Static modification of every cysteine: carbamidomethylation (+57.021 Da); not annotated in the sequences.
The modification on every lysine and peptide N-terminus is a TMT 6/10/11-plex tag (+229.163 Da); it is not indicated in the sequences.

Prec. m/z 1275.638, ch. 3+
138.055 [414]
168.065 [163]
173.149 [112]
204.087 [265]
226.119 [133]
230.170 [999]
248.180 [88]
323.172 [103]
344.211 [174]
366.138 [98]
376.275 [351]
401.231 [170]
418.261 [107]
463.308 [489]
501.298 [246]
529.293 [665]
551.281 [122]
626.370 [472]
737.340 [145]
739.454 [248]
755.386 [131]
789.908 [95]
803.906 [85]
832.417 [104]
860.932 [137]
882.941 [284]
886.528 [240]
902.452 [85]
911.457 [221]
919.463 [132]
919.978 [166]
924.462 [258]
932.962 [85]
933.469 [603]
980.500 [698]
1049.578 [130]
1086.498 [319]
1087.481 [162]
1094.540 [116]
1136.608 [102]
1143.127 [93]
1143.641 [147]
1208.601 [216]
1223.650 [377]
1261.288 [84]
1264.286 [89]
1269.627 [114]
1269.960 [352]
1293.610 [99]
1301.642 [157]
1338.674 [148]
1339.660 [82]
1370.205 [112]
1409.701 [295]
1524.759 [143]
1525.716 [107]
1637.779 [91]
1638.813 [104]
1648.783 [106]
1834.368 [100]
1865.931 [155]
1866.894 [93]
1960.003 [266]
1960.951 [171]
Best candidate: NGQPESEDKYGTTPPQLDADSSYFLYSK (confidence 99%)
Mods: only the fixed ones
Chemical formula: C162[13C]12H261N36[15N]3O57
Monoisotopic mass: 3823.9037 Da
Explained intensity: 71%
Bonds covered: 21 of 27
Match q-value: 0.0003
Protein's organism: Bos taurus
Observed mass: 3823.892 Da
Annotation:
138.055 [414] (none)
168.065 [163] (none)
173.149 [112] (none)
204.087 [265] (none)
226.119 [133] (internal QP)
230.170 [999] (tag ion)
248.180 [88] (none)
323.172 [103] (internal PPQ)
344.211 [174] (b1+)
366.138 [98] (none)
376.275 [351] (y1+)
401.231 [170] (b2+)
418.261 [107] (none)
463.308 [489] (y2+)
501.298 [246] (a3+)
529.293 [665] (b3+)
551.281 [122] (internal PPQLD)
626.370 [472] (y3+)
737.340 [145] (none)
739.454 [248] (y4+)
755.386 [131] (b5+)
789.908 [95] (none)
803.906 [85] (b10++)
832.417 [104] (b11++)
860.932 [137] (none)
882.941 [284] (b12++)
886.528 [240] (y5+)
902.452 [85] (none)
911.457 [221] (none)
919.463 [132] (none)
919.978 [166] (none)
924.462 [258] (b13-H2O++)
932.962 [85] (none)
933.469 [603] (b13++)
980.500 [698] (y15++)
1049.578 [130] (y6+)
1086.498 [319] (b8+)
1087.481 [162] (none)
1094.540 [116] (b16++)
1136.608 [102] (y7+)
1143.127 [93] (none)
1143.641 [147] (none)
1208.601 [216] (b18++)
1223.650 [377] (y8+)
1261.288 [84] (none)
1264.286 [89] (none)
1269.627 [114] (precursor-H2O+++)
1269.960 [352] (precursor-NH3+++)
1293.610 [99] (none)
1301.642 [157] (b20++)
1338.674 [148] (y9+)
1339.660 [82] (none)
1370.205 [112] (y20++)
1409.701 [295] (y10+)
1524.759 [143] (y11+)
1525.716 [107] (none)
1637.779 [91] (none)
1638.813 [104] (none)
1648.783 [106] (none)
1834.368 [100] (none)
1865.931 [155] (b13+)
1866.894 [93] (none)
1960.003 [266] (y15+)
1960.951 [171] (none)

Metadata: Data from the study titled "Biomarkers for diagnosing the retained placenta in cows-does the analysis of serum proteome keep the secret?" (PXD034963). Origin (species): Bos taurus. Recorded for this sample: material: serum; time: 12-24 h after calving; mixed groups: retained placenta and physiologic puerperium samples plus pooled internal standard. The enzyme used for digestion was trypsin. MS used: Q Exactive.